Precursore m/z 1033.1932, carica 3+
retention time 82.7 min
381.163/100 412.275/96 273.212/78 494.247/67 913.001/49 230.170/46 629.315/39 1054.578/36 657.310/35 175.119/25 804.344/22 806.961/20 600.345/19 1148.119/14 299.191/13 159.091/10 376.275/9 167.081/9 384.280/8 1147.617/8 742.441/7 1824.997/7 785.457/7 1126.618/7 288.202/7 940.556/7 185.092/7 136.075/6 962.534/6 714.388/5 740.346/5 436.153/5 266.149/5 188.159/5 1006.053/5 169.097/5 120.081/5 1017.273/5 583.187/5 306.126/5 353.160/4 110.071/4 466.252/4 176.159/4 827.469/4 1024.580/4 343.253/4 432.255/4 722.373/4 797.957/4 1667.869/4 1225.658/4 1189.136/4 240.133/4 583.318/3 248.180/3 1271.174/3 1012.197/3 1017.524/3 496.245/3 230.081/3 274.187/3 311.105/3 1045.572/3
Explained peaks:
| m/z | ion |
|---|---|
| 136.075 | imm(Y) |
| 159.091 | imm(W) |
| 167.081 | internal PS-H2O |
| 169.097 | internal PA |
| 175.119 | y1 |
| 185.092 | internal PS |
| 230.170 | intact tag |
| 274.187 | y2 |
| 311.105 | internal YM(+15.99) |
| 381.163 | b1 |
| 432.255 | y4 |
| 466.252 | a2 |
| 494.247 | b2 |
| 583.318 | y6-NH3 |
| 600.345 | y6 |
| 629.315 | a3 |
| 657.310 | b3 |
| 714.388 | y7 |
| 740.346 | b4-CH4SO |
| 742.441 | y12++ |
| 797.957 | y13-H2O++ |
| 804.344 | b4 |
| 806.961 | y13++ |
| 827.469 | y8 |
| 913.001 | y15++ |
| 940.556 | y9 |
| 962.534 | y16++ |
| 1006.053 | y17++ |
| 1045.572 | y18-H2O++ |
| 1054.578 | y18++ |
| 1126.618 | y11 |
| 1147.617 | y19++ |
| 1148.119 | y19++ M+1 |
| 1824.997 | y15 |
Proposed peptides:
1) (+229.16)-C(+47.98)LYM(+15.99)WPSVPDEK(+229.16)GELLNPAGTVR (0.90)
Elemental formula: C131[13C]8H219N31[15N]2O42S2
Mass error: -2.8 ppm
Intensity explained: 66%
Measured neutral mass: 3096.558 Da
Residues whose order the peaks leave open: P9-D10, G13-E14, P18-A19, G20-T21

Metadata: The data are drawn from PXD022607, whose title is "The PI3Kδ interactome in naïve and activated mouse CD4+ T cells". The sample derives from Mus musculus. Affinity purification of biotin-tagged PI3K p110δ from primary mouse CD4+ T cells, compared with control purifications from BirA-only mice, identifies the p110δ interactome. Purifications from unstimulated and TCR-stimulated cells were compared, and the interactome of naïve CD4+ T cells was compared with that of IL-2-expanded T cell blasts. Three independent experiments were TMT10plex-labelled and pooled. Recorded for this sample: material: CD4+ T cell blasts; extract: streptavidin affinity purification; mixed: p110δ-AviTag vs control pull-down, unstimulated vs TCR-stimulated. Peptides were produced with trypsin as the protease. Instrument: Q Exactive Plus (fragmentation by HCD).